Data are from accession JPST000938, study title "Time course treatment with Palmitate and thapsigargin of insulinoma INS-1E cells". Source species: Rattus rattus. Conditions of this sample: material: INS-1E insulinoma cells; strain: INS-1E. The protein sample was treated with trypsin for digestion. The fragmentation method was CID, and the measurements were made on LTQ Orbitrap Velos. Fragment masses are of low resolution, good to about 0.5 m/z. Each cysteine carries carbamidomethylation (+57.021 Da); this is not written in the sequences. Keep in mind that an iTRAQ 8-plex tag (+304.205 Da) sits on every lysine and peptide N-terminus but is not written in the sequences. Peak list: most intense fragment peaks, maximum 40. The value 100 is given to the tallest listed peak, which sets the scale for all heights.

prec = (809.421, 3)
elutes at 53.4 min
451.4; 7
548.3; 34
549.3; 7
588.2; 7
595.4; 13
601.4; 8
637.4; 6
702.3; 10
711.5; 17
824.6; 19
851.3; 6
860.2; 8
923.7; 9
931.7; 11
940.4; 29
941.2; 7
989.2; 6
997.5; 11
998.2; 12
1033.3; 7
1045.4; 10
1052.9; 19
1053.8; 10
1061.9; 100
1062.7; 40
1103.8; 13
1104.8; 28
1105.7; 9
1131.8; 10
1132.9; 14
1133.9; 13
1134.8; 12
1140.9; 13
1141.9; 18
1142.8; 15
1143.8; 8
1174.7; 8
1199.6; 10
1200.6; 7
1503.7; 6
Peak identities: 451.4 = y(1) | 595.4 = y(3) | 1174.7 = y(9) | 588.2 = y(9)^2 | 637.4 = y(10)^2 | 1503.7 = y(12) | 940.4 = y(15)^2 | 997.5 = y(16)^2 | 1033.3 = y(17)^2 | 548.3 = b(3) | 711.5 = b(4) | 824.6 = b(5) | 923.7 = b(6) | 860.2 = b(14)^2 | 702.3 = y(11)^2 or b(10)^2 | 549.3 = b(3)+i
Best candidate: GADYLVTEVENGGSLGSK and a sodium ion in place of a proton (+21.982 Da), position not fixed by the fragments
Estimated confidence: very likely, 90%
Measured neutral mass: 2425.241 Da